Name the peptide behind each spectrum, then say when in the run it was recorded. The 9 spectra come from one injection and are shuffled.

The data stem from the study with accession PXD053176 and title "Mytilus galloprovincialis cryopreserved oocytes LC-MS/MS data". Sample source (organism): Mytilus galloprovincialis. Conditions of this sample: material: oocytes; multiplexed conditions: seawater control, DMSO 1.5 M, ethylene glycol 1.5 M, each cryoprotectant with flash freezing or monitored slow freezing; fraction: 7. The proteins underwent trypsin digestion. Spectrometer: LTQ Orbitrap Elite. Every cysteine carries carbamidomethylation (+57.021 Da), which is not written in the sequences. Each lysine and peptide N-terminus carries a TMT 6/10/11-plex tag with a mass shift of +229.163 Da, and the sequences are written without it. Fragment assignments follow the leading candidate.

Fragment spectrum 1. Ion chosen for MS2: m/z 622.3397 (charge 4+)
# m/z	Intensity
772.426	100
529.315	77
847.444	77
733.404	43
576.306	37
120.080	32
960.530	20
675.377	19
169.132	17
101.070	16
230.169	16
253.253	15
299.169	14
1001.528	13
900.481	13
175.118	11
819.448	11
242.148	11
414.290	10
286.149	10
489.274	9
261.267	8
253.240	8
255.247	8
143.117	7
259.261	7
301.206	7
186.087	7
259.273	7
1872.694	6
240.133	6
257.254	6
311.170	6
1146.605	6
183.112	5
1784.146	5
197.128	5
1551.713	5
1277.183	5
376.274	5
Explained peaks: 175.118 -> y1; 489.274 -> y4; 576.306 -> y5; 675.377 -> y6; 772.426 -> y7; 900.481 -> y8; 1001.528 -> y9; 301.206 -> b1; 414.290 -> b2; 529.315 -> b3; 733.404 -> b5; 847.444 -> b6; 960.530 -> b7; 286.149 -> y2-NH3; 819.448 -> a6; 169.132 -> int PV-CO; 186.087 -> int QG; 197.128 -> int PV; 242.148 -> int LQ; 299.169 -> int LQG; 101.070 -> imm. Q; 120.080 -> imm. F; 230.169 -> cleaved tag
Peptide: ALDFGNLQGLQVTQPVSSVQR
Confidence in the match: 0.99
RT: 154.4 min

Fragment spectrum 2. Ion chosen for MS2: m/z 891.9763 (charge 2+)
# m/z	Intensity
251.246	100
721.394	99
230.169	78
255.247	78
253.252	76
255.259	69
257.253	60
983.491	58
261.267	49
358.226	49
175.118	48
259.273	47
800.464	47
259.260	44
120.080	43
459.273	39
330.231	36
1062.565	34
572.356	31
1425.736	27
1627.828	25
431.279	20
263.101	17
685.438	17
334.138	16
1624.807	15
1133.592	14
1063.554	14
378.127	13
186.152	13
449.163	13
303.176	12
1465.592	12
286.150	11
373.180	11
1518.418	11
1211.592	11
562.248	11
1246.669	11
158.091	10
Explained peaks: 175.118 -> y1; 303.176 -> y2; 721.394 -> y6; 983.491 -> y8; 1211.592 -> y10; 1425.736 -> y12; 358.226 -> b1; 459.273 -> b2; 572.356 -> b3; 685.438 -> b4; 800.464 -> b5; 1062.565 -> b7; 1133.592 -> b8; 1246.669 -> b9; 158.091 -> y1-NH3; 286.150 -> y2-NH3; 373.180 -> y3-NH3; 330.231 -> a1; 431.279 -> a2; 263.101 -> int DF; 334.138 -> int FDA; 378.127 -> int DFD; 449.163 -> int DFDA; 120.080 -> imm. F; 230.169 -> cleaved tag
Peptide: QTILDFDALFSQR
Confidence in the match: 0.99
RT: 181.0 min

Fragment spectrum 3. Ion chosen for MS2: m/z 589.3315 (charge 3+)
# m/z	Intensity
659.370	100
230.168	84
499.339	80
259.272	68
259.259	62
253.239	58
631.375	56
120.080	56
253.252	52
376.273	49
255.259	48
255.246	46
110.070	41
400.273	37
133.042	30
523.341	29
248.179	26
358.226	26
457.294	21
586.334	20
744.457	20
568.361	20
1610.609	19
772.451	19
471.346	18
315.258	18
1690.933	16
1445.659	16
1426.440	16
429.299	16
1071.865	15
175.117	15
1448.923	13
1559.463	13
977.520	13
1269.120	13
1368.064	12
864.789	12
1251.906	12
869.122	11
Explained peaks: 376.273 -> y1; 523.341 -> y2; 400.273 -> b2; 499.339 -> b3; 659.370 -> b4; 772.451 -> b5; 315.258 -> a1; 471.346 -> a3; 631.375 -> a4; 744.457 -> a5; 120.080 -> imm. F; 133.042 -> imm. C(cam); 230.168 -> cleaved tag
Peptide: LGVCIPSDATFK
Confidence in the match: 0.99
RT: 139.1 min

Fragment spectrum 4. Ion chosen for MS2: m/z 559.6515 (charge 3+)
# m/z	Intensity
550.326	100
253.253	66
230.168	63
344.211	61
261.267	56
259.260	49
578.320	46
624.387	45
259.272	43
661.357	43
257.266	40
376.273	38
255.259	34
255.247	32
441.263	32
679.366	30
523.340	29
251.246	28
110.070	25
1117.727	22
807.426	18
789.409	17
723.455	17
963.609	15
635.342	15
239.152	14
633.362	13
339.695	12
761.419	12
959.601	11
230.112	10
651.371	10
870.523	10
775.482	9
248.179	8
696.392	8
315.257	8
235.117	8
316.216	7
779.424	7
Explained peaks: 376.273 -> y1; 523.340 -> y2; 624.387 -> y3; 723.455 -> y4; 870.523 -> y5; 344.211 -> b1; 441.263 -> b2; 578.320 -> b3; 679.366 -> b4; 807.426 -> b5; 661.357 -> b4-H2O; 789.409 -> b5-H2O; 316.216 -> a1; 651.371 -> a4; 230.112 -> int TQ; 235.117 -> int PH; 110.070 -> imm. H; 230.168 -> cleaved tag
Peptide: NPHTQFVTFK
Confidence in the match: 0.99
RT: 92.8 min

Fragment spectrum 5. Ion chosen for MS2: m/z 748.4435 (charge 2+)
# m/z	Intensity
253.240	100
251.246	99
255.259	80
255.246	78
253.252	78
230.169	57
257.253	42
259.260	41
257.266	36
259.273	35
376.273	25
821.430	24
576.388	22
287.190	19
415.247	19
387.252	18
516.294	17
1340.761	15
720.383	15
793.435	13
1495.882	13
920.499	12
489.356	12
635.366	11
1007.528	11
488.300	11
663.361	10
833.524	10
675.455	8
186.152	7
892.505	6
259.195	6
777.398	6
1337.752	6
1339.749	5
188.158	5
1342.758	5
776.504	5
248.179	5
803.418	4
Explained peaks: 376.273 -> y1; 489.356 -> y2; 576.388 -> y3; 675.455 -> y4; 776.504 -> y5; 833.524 -> y6; 287.190 -> b1; 415.247 -> b2; 516.294 -> b3; 663.361 -> b4; 720.383 -> b5; 821.430 -> b6; 920.499 -> b7; 1007.528 -> b8; 803.418 -> b6-H2O; 259.195 -> a1; 387.252 -> a2; 488.300 -> a3; 635.366 -> a4; 793.435 -> a6; 892.505 -> a7; 1495.882 -> p; 230.169 -> cleaved tag
Peptide: GQTFGTVSIK
Confidence in the match: 0.99
RT: 105.8 min

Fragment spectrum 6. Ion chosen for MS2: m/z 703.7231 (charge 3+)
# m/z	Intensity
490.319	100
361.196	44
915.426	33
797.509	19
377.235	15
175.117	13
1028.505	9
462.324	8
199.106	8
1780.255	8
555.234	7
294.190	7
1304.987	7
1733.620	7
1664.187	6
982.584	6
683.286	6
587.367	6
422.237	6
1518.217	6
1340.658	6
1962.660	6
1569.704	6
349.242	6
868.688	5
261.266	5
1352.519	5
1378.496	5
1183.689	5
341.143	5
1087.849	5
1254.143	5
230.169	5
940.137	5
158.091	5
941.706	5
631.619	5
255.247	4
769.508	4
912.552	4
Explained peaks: 175.117 -> y1; 361.196 -> y2; 915.426 -> y7; 1028.505 -> y8; 377.235 -> b1; 490.319 -> b2; 587.367 -> b3; 797.509 -> b5; 982.584 -> b7; 158.091 -> y1-NH3; 349.242 -> a1; 462.324 -> a2; 769.508 -> a5; 341.143 -> int PEN; 422.237 -> int PPLN; 555.234 -> int PENVD; 230.169 -> cleaved tag
Peptide: FLPPLNAVLPENVDWR
Confidence in the match: 0.99
RT: 193.0 min

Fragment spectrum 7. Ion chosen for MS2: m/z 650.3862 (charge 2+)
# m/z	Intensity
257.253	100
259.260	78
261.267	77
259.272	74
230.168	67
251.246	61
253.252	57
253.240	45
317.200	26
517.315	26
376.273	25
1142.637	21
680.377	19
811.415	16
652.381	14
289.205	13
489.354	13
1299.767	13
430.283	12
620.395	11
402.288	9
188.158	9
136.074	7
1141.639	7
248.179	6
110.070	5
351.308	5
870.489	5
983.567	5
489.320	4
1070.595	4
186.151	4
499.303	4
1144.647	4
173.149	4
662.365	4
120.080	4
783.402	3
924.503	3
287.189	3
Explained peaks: 376.273 -> y1; 489.354 -> y2; 620.395 -> y3; 870.489 -> y5; 983.567 -> y6; 317.200 -> b1; 430.283 -> b2; 517.315 -> b3; 680.377 -> b4; 811.415 -> b5; 924.503 -> b6; 499.303 -> b3-H2O; 662.365 -> b4-H2O; 289.205 -> a1; 402.288 -> a2; 489.320 -> a3; 652.381 -> a4; 1299.767 -> p; 136.074 -> imm. Y; 230.168 -> cleaved tag
Peptide: SLSYMLK
Confidence in the match: 0.99
RT: 119.9 min

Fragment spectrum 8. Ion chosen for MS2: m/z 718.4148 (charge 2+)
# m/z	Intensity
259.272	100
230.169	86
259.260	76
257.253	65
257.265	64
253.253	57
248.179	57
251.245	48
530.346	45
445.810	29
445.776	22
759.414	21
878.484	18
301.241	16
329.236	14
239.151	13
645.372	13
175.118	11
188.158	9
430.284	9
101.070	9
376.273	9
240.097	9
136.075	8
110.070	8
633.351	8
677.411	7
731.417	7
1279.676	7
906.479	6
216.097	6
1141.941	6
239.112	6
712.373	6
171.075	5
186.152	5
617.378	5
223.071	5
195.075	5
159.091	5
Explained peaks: 376.273 -> y1; 530.346 -> y3; 677.411 -> y4; 878.484 -> y6; 329.236 -> b1; 430.284 -> b2; 645.372 -> b4; 759.414 -> b5; 906.479 -> b6; 301.241 -> a1; 617.378 -> a4; 731.417 -> a5; 101.070 -> imm. Q; 230.169 -> cleaved tag
Peptide: VTQSNFPGK
Confidence in the match: 0.99
RT: 89.5 min

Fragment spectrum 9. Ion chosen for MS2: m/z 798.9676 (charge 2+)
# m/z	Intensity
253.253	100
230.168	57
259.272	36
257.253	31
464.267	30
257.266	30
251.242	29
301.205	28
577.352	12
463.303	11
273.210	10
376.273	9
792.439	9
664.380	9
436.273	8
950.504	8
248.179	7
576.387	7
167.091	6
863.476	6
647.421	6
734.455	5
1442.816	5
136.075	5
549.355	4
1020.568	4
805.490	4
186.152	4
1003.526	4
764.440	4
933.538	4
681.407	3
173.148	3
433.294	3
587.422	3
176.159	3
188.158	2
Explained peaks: 376.273 -> y1; 463.303 -> y2; 576.387 -> y3; 647.421 -> y4; 734.455 -> y5; 805.490 -> y6; 301.205 -> b1; 464.267 -> b2; 577.352 -> b3; 664.380 -> b4; 792.439 -> b5; 863.476 -> b6; 950.504 -> b7; 1003.526 -> b8-H2O; 273.210 -> a1; 436.273 -> a2; 549.355 -> a3; 764.440 -> a5; 136.075 -> imm. Y; 230.168 -> cleaved tag
Peptide: AYLSQASALSK
Confidence in the match: 0.99
RT: 108.8 min